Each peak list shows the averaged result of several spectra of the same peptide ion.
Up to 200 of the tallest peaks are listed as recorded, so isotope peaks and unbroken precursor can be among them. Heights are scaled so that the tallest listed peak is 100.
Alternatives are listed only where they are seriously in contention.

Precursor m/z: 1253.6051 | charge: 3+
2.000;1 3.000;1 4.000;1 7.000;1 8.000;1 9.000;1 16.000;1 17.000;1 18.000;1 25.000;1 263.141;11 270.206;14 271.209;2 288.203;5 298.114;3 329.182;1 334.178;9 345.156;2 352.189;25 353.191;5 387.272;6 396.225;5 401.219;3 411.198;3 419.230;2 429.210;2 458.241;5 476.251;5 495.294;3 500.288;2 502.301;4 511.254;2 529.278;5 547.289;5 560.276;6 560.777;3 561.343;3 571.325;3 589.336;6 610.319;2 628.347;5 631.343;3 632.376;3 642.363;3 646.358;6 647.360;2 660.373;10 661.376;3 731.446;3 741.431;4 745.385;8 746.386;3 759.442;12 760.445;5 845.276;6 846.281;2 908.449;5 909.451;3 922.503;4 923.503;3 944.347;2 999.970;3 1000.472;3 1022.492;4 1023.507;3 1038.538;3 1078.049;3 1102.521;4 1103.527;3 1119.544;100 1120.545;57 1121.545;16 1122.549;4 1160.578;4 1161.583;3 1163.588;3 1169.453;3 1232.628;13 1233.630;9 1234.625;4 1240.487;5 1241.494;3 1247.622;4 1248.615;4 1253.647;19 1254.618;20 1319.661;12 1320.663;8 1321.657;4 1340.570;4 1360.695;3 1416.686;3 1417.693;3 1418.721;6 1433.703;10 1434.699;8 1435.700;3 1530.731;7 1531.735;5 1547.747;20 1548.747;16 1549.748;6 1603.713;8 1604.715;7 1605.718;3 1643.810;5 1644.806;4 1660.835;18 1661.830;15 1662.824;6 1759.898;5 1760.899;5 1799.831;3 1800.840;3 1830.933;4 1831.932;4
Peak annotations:
* 263.141 = internal VY
* 288.203 = y2
* 329.182 = b4
* 334.178 = internal AVY
* 387.272 = y3
* 419.230 = internal SFLA
* 429.210 = internal INNS
* 458.241 = b5-H2O
* 476.251 = b5
* 502.301 = y4
* 560.276 = y9++
* 560.777 = y9++ isotope
* 561.343 = a6
* 571.325 = b6-H2O
* 589.336 = b6
* 631.343 = y5
* 632.376 = a7
* 642.363 = b7-H2O
* 660.373 = b7
* 661.376 = b7 isotope
* 731.446 = a8
* 741.431 = b8-H2O
* 745.385 = y6
* 746.386 = y6 isotope
* 759.442 = b8
* 760.445 = b8 isotope
* 908.449 = y7
* 909.451 = y7 isotope
* 922.503 = b9
* 923.503 = b9 isotope
* 1022.492 = y8
* 1023.507 = y8 isotope
* 1102.521 = y9-NH3
* 1103.527 = y9-NH3 isotope
* 1119.544 = y9
* 1120.545 = y9 isotope
* 1121.545 = y9 2nd isotope
* 1122.549 = y9 3rd isotope
* 1232.628 = y10
* 1233.630 = y10 isotope
* 1234.625 = y10 2nd isotope
* 1319.661 = y11
* 1320.663 = y11 isotope
* 1321.657 = y11 2nd isotope
* 1416.686 = y12-NH3
* 1417.693 = y12-NH3 isotope
* 1433.703 = y12
* 1434.699 = y12 isotope
* 1435.700 = y12 2nd isotope
* 1530.731 = y13-NH3
* 1531.735 = y13-NH3 isotope
* 1547.747 = y13
* 1548.747 = y13 isotope
* 1549.748 = y13 2nd isotope
* 1603.713 = b15
* 1604.715 = b15 isotope
* 1605.718 = b15 2nd isotope
* 1643.810 = y14-NH3
* 1644.806 = y14-NH3 isotope
* 1660.835 = y14
* 1661.830 = y14 isotope
* 1662.824 = y14 2nd isotope
* 1759.898 = y15
* 1760.899 = y15 isotope
* 1799.831 = b17
* 1800.840 = b17 isotope
* 1830.933 = y16
* 1831.932 = y16 isotope
Matches:
  AGISFLAVYDGSC[+57.0215]FDPVQ[+0.9840]AVINNSLPNYNEDVLR - 0.98
Mods: carbamidomethylation on C13 and deamidation on Q18
Formula: C167H252N42O55S
Monoisotopic mass: 3757.7934 Da
Matched intensity: 74%
Source protein: Asparagine--tRNA ligase (asnS, P0A8M0)
Position in protein: 34-67

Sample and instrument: Organism of origin: Escherichia coli. Ions fragmented via HCD.